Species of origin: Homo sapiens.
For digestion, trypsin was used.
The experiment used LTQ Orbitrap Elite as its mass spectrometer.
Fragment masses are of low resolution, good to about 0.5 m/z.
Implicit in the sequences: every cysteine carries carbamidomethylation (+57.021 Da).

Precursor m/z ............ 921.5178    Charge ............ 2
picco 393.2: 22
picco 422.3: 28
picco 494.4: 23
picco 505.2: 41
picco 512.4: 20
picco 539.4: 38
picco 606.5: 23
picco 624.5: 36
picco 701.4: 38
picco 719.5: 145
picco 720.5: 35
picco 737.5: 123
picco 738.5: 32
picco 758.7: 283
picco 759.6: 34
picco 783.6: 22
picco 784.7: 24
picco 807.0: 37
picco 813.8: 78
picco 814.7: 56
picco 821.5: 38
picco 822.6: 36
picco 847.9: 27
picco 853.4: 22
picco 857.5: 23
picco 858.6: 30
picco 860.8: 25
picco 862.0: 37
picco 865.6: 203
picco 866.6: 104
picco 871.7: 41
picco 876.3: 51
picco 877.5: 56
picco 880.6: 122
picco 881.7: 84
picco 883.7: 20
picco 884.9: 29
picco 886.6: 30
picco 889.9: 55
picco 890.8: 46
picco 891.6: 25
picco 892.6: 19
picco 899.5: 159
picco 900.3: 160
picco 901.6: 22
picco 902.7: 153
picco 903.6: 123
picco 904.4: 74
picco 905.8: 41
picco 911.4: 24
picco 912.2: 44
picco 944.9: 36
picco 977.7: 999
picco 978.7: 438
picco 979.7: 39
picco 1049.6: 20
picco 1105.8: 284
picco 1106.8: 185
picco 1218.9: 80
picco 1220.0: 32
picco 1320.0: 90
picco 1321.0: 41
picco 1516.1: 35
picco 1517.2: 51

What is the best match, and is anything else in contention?
1. TPQPVTIKPPPPEVVSR [0.99]

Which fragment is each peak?
b6-H2O = 606.5; b6 = 624.5; b7-H2O = 719.5; b7 = 737.5; b7 13C = 738.5; y14^2 = 758.7; y7 = 783.6; b8 = 865.6; b8 13C = 866.6; y8 = 880.6; y8 13C = 881.7; y9 = 977.7; y9 13C = 978.7; y10 = 1105.8; y10 13C = 1106.8; y11 = 1218.9; y11 13C = 1220.0; y12 = 1320.0; y12 13C = 1321.0; y14 = 1516.1

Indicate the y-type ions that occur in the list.
y7, y8, y9, y10, y11, y12 and y14.

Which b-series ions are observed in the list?
b6, b7 and b8.